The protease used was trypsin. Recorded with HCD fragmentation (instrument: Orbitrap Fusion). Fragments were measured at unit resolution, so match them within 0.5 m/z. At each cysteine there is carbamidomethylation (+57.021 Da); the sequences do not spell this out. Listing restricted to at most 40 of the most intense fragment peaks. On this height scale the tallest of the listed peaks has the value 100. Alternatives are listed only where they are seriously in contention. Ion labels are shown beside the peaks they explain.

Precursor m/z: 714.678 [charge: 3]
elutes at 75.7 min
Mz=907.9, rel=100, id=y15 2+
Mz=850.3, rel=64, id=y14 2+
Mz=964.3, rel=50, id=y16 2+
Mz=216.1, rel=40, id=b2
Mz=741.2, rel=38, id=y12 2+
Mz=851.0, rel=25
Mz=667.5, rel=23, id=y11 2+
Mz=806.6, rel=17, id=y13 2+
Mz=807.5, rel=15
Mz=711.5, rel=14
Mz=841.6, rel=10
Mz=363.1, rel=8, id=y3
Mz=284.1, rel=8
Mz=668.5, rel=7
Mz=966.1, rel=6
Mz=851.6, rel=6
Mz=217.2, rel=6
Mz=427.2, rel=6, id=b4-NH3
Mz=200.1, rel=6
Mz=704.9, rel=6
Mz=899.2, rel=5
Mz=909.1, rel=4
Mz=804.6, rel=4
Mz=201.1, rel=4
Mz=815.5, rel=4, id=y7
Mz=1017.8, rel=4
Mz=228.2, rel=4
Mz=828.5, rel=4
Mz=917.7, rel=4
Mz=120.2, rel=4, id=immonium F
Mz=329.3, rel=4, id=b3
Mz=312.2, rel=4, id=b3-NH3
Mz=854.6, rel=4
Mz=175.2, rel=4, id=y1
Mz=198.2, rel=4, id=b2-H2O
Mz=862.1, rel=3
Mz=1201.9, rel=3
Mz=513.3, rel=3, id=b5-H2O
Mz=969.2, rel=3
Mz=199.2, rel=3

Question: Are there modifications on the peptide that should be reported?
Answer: No, nothing to report.

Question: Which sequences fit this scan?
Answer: TNLDSMFTCTRPLIEGMR (high, 99%)

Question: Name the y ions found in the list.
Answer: y1, y3, y7, y11, y12, y13, y14, y15 and y16.

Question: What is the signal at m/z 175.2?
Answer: Assignment for m/z 175.2: y1, i.e. the last residue (R), charge 1+.

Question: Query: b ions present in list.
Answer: b2 and b3.